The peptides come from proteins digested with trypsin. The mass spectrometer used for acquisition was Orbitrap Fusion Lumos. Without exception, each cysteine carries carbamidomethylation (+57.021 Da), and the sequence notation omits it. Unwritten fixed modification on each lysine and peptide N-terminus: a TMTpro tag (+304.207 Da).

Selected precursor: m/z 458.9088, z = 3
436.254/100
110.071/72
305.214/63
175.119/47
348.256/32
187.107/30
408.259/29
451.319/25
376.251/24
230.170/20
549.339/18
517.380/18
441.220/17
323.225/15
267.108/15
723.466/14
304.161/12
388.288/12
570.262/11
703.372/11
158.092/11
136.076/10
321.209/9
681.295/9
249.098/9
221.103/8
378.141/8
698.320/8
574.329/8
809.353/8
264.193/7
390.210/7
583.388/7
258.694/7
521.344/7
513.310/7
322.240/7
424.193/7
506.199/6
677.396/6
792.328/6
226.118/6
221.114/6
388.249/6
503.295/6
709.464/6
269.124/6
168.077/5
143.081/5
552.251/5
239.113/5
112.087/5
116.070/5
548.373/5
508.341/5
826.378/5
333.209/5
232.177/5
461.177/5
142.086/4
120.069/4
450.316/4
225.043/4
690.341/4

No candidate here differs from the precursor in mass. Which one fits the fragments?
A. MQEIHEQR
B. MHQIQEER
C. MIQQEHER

Which one? C, MIQQEHER. Matching b and y ions: 2 for A, 3 for B and 10 for C.

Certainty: 99%
Fragment annotation: y1 175.119 | y2 304.161 | y3 441.220 | y3²⁺ 221.114 | y4 570.262 | y5 698.320 | y6 826.378 | b1 436.254 | b2 549.339 | b3 677.396 | y1-NH3 158.092 | y3-NH3 424.193 | y4-H2O 552.251 | y5-NH3 681.295 | y6-NH3 809.353 | a1 408.259 | a2 521.344 | int. EH-CO 239.113 | int. EH-H2O 249.098 | int. EH 267.108 | immonium H 110.071 | immonium R-NH3 112.087 | cleaved tag 305.214